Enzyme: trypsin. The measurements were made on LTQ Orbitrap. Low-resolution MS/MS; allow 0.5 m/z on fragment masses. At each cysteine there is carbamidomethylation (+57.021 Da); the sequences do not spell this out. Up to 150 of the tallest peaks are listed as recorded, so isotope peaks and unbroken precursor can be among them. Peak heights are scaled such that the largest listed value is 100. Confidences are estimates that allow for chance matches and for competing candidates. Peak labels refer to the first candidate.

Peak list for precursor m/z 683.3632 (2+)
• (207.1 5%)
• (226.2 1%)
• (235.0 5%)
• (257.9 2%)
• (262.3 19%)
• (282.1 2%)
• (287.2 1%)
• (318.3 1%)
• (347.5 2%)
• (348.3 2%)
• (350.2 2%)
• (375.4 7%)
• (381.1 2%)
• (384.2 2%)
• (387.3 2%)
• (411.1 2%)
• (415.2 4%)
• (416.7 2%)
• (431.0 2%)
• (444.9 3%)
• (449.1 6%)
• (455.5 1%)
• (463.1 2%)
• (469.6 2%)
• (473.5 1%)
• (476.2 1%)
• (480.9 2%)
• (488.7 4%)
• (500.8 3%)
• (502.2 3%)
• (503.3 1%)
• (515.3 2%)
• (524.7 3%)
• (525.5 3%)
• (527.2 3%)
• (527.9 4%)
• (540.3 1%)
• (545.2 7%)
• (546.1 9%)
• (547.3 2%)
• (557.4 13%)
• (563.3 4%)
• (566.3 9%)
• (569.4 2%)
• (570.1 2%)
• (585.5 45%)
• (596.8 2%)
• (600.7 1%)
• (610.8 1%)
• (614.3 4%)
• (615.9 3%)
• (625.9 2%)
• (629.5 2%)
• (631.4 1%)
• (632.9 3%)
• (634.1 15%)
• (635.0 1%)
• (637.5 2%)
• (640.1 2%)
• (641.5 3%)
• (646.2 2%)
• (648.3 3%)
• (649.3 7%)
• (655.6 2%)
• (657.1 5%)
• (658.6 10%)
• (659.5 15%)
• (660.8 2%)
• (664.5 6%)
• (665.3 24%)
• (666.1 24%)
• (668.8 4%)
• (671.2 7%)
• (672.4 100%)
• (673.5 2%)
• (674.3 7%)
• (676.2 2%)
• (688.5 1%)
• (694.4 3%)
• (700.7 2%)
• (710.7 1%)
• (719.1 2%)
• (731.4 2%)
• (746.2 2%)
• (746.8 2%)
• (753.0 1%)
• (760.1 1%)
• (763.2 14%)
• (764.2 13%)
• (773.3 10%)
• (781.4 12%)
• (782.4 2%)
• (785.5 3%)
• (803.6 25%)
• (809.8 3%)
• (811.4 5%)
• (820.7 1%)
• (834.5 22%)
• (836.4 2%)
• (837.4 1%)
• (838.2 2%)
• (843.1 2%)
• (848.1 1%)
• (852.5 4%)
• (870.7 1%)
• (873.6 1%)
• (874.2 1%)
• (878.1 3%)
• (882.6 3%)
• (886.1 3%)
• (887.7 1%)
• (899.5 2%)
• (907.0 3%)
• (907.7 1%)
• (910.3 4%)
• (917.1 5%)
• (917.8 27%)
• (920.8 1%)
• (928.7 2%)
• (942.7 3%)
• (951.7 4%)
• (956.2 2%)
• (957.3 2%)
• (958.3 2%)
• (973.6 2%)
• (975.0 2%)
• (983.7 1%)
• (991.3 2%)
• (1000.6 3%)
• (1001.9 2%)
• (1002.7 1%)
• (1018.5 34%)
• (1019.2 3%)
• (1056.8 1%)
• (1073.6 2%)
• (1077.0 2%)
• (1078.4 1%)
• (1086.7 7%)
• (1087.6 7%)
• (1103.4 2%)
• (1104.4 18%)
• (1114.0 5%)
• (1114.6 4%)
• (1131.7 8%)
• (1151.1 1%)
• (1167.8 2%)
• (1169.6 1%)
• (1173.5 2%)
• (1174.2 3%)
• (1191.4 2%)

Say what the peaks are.
y2 +SR = 262.3, y3 +I = 375.4, y5 +PL = 585.5, y6 +S = 672.4, y7 +M = 803.6, y8 +N = 917.8, y9 +T = 1018.5, y10 +L = 1131.7, y10++ = 566.3, b3 +SFL = 348.3, b5 +TN = 563.3, b6 +M = 694.4, b7 +S = 781.4, y7-H2O = 785.5, y8-H2O = 899.5, y9-H2O = 1000.6, y10-NH3 = 1114.6, y10-H2O++ = 557.4, b5-H2O = 545.2, b5-NH3 = 546.1, b10-H2O = 1086.7, a2 = 207.1, b5-NH3 M+1 = 547.3, y6 M+1 = 673.5, b7 M+1 = 782.4

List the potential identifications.
SFLTNMSPLISR
Match confidence: 99%

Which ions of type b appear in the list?
b3, b5, b6 and b7.

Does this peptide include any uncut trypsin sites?
Count: 0.

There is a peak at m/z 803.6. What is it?
m/z 803.6 is assigned as y7, that is, the last 7 residues (MSPLISR), charge 1+.

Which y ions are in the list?
y2, y3, y5, y6, y7, y8, y9 and y10.